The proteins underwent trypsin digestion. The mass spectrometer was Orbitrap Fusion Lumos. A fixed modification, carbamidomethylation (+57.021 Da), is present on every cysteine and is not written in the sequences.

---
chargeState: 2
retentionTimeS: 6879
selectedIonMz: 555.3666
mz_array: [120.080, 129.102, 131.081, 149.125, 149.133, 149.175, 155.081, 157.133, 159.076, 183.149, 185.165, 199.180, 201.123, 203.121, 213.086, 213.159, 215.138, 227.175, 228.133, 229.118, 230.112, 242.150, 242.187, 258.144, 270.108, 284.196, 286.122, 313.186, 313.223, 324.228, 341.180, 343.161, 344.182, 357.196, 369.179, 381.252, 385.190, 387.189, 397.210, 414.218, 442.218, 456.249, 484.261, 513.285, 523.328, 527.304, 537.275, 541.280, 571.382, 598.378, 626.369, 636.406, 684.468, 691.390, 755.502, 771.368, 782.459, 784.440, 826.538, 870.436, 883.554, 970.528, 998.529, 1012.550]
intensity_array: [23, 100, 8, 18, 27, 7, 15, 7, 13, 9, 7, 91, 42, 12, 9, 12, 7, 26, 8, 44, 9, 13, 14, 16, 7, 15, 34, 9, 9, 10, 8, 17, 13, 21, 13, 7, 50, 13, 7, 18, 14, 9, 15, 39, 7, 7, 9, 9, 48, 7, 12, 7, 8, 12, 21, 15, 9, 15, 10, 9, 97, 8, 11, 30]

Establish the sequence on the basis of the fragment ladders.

Given a precursor m/z of 555.3666 and a charge of 2+, the neutral mass equals 1108.719 Da.

Series: y; read from: C-terminus; start: water plus a proton (19.018):
y 571.382: +552.364 = an unresolved gap
y 684.468: +113.086 = L/I
y 755.502: +71.034 = A
y 826.538: +71.036 = A
y 883.554: +57.016 = G
Step from the last y ion to MH+: 226.17 = maybe L/I + L/I

Series: b; read from: N-terminus; start: a proton (1.007):
b2 227.175: +226.168 = maybe L/I + L/I
b3 284.196: +57.021 = G
b 636.406: +352.210 = an unresolved gap
Gap from the last b ion to MH+ - H2O: 455.31 = an unresolved gap

The complement of y 571.382 lies 97.05 from b 636.406: P

Sequence with mass gaps: [226.168]GAALP[455.31]. I and L are not distinguished.

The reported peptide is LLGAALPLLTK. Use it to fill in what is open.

LL accounts for the 226.168 gap (calc. 226.168).
LLTK accounts for the 455.31 gap (calc. 455.311).
Whole peptide: calculated 1108.722 Da, measured 1108.719.

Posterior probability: 99%
Annotated peaks: y1-H2O (129.10); a2 (199.18); b2 (227.18); int LGA (242.15); b3 (284.20); int LGAA (313.19); int LPL (324.23); y5 (571.38); b7 (636.41); y6 (684.47); y7 (755.50); y8 (826.54); y9 (883.55)